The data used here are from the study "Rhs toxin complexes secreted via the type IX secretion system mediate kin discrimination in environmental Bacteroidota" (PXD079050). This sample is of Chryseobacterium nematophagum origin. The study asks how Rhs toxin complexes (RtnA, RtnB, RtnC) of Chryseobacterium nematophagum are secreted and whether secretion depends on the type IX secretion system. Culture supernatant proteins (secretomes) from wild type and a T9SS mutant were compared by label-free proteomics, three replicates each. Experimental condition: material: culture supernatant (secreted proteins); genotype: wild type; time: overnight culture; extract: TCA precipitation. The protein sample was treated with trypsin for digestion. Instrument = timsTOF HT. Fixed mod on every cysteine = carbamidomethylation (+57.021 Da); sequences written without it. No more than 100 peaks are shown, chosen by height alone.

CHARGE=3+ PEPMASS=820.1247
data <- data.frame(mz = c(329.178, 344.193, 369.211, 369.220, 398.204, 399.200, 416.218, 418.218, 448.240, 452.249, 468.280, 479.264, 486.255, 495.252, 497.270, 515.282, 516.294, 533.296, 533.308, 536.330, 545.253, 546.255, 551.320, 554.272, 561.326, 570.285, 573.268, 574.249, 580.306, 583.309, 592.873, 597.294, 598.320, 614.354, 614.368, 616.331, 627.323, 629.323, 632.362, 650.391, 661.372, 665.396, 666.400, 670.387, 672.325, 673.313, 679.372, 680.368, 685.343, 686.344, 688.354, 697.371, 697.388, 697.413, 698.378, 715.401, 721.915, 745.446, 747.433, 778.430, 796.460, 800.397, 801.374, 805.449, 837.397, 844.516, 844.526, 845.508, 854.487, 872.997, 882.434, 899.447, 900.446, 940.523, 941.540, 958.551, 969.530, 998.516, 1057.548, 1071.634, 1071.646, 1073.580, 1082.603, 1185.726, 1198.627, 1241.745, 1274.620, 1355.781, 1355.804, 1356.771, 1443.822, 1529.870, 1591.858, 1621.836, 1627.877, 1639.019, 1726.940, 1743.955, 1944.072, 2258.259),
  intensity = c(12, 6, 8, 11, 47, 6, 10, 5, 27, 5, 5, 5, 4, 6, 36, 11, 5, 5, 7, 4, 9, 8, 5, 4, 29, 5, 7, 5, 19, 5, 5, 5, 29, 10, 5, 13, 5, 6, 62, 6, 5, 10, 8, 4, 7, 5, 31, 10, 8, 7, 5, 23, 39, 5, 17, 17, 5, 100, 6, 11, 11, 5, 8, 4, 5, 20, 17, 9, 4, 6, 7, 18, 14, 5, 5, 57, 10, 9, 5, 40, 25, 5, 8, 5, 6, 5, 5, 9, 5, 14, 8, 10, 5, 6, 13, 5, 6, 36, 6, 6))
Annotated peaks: y4 = 448.240 | y5 +L = 561.326 | y6 +A = 632.362 | y7 +L = 745.446 | y8 +V = 844.516 | y9 +N = 958.551 | y10 +L = 1071.646 | y10^2+ = 536.330 | y11^2+ +I = 592.873 | y12 +G = 1241.745 | y14 +GG = 1355.781 | y15^2+ +S = 721.915 | y16 +S = 1529.870 | y18 +VN[Deamidated] = 1743.955 | y20 +TV = 1944.072 | y23 +QSV = 2258.259 | b3 +SIQ = 329.178 | b4 +S = 416.218 | b5 +V = 515.282 | b6 +T = 616.331 | b7 +V = 715.401 | b14 = 1274.620 | y6-18 = 614.354 | y9-17 = 941.540 | y17-17 = 1627.877 | y18-17 = 1726.940 | b4-18 = 398.204 | b5-18 = 497.270 | b6-18 = 598.320 | b7-18 = 697.388 | b8-18 = 796.460 | b10-18 = 998.516
Peptide matches:
- SIQSVTVVN[Deamidated]SSGGGILNVLALTAEK, probability 0.50
- SIQSVTVVNSSGGGILNVLALTAEK selected as M+1, probability 0.40
Either deamidation, or the instrument picked a heavier isotope.
Protein match: T9SS C-terminal target domain-containing protein (D1632_04235, A0A3M7LEM2)
Species: Chryseobacterium nematophagum
Measured neutral mass: 2457.352 Da